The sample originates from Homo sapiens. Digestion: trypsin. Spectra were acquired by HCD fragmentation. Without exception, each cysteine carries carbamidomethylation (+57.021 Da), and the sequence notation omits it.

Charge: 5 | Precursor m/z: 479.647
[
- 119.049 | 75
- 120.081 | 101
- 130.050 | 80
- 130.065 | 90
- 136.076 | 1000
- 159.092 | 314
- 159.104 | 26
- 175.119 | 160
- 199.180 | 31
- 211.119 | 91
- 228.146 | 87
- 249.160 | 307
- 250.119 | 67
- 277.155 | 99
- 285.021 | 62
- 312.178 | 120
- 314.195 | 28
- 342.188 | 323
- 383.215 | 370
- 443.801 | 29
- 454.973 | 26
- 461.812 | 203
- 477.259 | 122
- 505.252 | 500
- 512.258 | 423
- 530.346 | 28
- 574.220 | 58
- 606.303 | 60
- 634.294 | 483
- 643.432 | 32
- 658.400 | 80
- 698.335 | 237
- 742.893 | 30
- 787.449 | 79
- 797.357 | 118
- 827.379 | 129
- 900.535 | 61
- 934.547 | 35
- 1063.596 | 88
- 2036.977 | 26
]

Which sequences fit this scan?
ARNYEYLIRLFQEWEAHR, probability 0.99

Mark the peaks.
120.08 F immonium | 136.08 Y immonium | 159.09 W immonium | 175.12 y1 | 211.12 b2-17 | 228.15 b2 | 249.16 int YL-28 | 277.16 int YL | 312.18 y2 | 314.20 a3 | 342.19 b3 | 383.22 y3 | 477.26 a4 | 505.25 b4 | 512.26 y4 | 530.35 int IRLF | 606.30 a5 | 634.29 b5 | 698.34 y5 | 742.89 y11^2+ | 797.36 b6 | 827.38 y6

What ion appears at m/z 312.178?
m/z 312.178 is due to y2, that is, the last 2 residues (HR), charge 1+.

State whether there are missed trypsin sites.
2 skipped, after R2 and R9.

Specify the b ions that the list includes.
b2, b3, b4, b5 and b6.

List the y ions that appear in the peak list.
y1, y2, y3, y4, y5, y6 and y11.